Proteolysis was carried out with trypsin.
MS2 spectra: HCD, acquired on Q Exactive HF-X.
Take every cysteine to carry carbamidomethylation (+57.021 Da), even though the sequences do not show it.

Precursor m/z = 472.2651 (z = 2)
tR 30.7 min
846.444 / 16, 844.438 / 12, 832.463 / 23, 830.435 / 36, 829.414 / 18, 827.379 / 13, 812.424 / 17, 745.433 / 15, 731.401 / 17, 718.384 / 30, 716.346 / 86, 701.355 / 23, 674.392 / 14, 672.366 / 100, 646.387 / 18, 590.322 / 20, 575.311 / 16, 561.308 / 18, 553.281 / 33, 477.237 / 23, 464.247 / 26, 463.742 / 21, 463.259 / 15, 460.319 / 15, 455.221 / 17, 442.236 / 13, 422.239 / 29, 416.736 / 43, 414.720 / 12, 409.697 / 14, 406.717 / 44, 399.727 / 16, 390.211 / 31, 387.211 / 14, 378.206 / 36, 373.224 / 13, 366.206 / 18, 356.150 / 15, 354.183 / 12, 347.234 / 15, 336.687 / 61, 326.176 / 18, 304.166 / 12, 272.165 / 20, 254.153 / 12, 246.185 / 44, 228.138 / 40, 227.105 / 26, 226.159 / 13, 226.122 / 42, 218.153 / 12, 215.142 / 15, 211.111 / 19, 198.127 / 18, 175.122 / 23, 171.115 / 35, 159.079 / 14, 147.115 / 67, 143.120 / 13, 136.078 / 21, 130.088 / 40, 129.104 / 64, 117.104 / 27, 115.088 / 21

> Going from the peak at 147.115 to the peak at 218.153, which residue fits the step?
Taking the difference yields 71.038, in agreement with alanine (A), residue mass 71.037.

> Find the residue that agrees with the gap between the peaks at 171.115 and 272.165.
Observed 101.050, residue mass 101.048, matched to threonine (T).

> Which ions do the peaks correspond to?
147.115  y1
218.153  y2
575.311  y5
672.366  y6
336.687  y6++
387.211  y7++
830.435  y8
171.115  b2
272.165  b3
129.104  y1-H2O
130.088  y1-NH3
378.206  y7-H2O++
812.424  y8-H2O
406.717  y8-H2O++
254.153  b3-H2O
143.120  a2
463.259  precursor-H2O++
356.150  internal PEE
455.221  internal PEEV

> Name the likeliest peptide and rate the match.
LGTPEEVAK, 0.99

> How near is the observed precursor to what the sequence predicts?
Error +14.2 ppm vs. calculated m/z 472.2584.